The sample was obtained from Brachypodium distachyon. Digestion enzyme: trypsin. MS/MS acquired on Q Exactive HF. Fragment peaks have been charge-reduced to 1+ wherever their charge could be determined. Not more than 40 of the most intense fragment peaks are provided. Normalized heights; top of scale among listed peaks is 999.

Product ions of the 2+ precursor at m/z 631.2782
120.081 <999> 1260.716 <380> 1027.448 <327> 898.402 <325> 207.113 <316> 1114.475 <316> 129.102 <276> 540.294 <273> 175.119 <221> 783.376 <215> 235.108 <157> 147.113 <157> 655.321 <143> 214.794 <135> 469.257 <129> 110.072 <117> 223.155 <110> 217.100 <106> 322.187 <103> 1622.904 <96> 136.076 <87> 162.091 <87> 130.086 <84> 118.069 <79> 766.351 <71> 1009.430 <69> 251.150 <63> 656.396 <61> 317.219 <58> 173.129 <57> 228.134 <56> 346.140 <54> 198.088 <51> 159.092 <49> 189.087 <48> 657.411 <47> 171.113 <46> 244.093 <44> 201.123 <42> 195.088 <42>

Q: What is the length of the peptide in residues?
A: 10 residues in total.

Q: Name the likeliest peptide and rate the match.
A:
1. FSEDQDAFFR 99%

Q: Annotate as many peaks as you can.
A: imm F (120.081); y1+ (175.119); a2+ (207.113); b2-H2O+ (217.100); b2+ (235.108); int DQ (244.093); y2+ (322.187); b3-H2O+ (346.140); y3+ (469.257); y4+ (540.294); y5+ (655.321); y6-NH3+ (766.351); y6+ (783.376); y7+ (898.402); y8-H2O+ (1009.430); y8+ (1027.448); y9+ (1114.475)